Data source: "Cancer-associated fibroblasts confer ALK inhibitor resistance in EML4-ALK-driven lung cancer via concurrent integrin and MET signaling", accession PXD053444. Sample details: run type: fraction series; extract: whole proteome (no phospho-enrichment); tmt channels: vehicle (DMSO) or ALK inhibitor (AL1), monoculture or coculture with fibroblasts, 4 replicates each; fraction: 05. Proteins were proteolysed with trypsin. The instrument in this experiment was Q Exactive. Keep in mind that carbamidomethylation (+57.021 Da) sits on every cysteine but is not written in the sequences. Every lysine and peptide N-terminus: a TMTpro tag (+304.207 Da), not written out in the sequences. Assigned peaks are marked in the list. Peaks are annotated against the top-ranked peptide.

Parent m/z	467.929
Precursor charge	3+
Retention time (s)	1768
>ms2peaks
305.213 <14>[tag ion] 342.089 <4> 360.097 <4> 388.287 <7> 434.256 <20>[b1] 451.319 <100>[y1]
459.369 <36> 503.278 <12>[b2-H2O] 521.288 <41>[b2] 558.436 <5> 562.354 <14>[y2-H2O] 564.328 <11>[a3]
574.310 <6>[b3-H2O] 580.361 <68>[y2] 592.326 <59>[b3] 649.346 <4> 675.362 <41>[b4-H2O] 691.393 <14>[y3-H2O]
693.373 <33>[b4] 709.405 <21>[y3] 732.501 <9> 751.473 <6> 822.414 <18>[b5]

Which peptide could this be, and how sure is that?
ESATEEK (0.99)